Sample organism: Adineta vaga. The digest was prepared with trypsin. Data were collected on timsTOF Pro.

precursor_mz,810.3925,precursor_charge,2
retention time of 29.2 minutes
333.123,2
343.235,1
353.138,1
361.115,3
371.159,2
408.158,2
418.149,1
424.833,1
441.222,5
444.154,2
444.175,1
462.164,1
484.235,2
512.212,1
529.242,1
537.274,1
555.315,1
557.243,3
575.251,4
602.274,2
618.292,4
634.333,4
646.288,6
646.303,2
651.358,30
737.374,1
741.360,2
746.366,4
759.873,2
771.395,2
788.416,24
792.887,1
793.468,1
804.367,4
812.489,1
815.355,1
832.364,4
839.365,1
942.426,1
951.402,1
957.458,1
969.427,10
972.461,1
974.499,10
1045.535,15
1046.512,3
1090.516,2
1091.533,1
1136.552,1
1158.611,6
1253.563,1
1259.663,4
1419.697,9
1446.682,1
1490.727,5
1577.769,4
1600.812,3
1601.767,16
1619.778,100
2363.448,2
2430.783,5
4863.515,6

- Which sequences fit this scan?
  EAC(+57.02)TLAWHPIHER
ID confidence: high
Could also be: none found

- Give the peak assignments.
  333.123 [a3], 361.115 [b3], 441.222 [y3], 444.154 [b4-H2O], 462.164 [b4], 537.274 [y4-NH3], 557.243 [b5-H2O], 575.251 [b5], 618.292 [a6], 634.333 [y5-NH3], 646.288 [b6], 651.358 [y5], 771.395 [y6-NH3], 788.416 [y6], 804.367 [a7], 832.364 [b7], 957.458 [y7-NH3], 969.427 [b8], 974.499 [y7], 1045.535 [y8], 1158.611 [y9], 1259.663 [y10], 1419.697 [y11], 1490.727 [y12], 1619.778 [parent]

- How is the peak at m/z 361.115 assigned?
  The peak at m/z 361.115 is b3: the first 3 residues (EAC), charge 1+.